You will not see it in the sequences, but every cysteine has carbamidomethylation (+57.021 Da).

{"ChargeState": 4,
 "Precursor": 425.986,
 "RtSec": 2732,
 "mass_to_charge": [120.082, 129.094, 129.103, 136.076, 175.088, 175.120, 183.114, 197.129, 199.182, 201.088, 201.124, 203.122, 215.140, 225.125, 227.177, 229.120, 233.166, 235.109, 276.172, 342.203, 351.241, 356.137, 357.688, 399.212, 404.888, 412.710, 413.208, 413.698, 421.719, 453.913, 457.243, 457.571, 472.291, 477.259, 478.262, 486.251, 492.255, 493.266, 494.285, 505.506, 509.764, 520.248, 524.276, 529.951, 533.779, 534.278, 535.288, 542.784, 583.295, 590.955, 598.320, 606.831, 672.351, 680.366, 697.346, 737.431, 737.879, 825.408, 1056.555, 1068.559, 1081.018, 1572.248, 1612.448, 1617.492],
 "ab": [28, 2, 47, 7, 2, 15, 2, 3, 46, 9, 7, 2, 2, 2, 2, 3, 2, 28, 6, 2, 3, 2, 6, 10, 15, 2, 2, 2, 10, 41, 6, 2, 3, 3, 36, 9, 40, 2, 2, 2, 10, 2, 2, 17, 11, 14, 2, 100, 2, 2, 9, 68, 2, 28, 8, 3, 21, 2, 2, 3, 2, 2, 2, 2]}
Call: LIDFKEIQYGYRR 50%; or IIDFKEIQYGYRR 50%
Fragment annotation under the best match:
imm(F): 120.082
imm(Y): 136.076
y1: 175.120
a2: 199.182
internal ID-CO: 201.124
b2: 227.177
internal ID: 229.120
internal FK: 276.172
b3: 342.203
y5(2+): 357.688
y9(3+): 404.888
y6-NH3(2+): 413.208
y6(2+): 421.719
y10(3+): 453.913
y3-NH3: 477.259
y7(2+): 478.262
y11(3+): 492.255
y3: 494.285
y12(3+): 529.951
y8-H2O(2+): 533.779
y4-NH3: 534.278
y8(2+): 542.784
y9-NH3(2+): 598.320
y9(2+): 606.831
y10(2+): 680.366
y5-NH3: 697.346
y11(2+): 737.879
y6-NH3: 825.408

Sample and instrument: The sample was prepared from Homo sapiens. Proteolysis was carried out with trypsin. Fragmented using HCD.